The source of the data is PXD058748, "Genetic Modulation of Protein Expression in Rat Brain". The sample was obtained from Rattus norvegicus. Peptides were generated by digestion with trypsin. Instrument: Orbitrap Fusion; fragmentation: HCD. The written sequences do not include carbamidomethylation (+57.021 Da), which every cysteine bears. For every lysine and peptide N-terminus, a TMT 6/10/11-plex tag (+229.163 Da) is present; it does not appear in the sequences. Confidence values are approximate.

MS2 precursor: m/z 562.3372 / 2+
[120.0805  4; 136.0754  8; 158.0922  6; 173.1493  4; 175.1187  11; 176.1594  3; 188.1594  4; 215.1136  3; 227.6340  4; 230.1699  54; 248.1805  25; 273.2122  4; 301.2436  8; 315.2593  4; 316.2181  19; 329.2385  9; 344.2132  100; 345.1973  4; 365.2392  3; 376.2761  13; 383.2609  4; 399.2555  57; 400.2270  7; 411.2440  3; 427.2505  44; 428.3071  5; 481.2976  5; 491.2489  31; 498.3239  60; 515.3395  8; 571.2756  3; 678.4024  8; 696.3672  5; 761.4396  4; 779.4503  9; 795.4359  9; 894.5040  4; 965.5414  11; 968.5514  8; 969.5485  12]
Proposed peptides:
- VVSYTLGR: high, 99%
Mods: only the fixed ones | Molecular formula: C48[13C]4H87N12[15N]O14 | Monoisotopic mass: 1122.6600 Da | Intensity explained: 25% | Bonds covered: 6 of 7 | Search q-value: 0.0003 | Protein: HECT-type E3 ubiquitin transferase (Hecw1, A6K9C4) | Species: Rattus norvegicus | Precursor neutral mass: 1122.660 Da
Fragment matches: 175.1187 y1; 696.3672 y6; 795.4359 y7; 329.2385 b1; 428.3071 b2; 515.3395 b3; 678.4024 b4; 779.4503 b5; 158.0922 y1-17; 215.1136 y2-17; 761.4396 b5-18; 301.2436 a1; 136.0754 Imm-Y; 230.1699 cleaved tag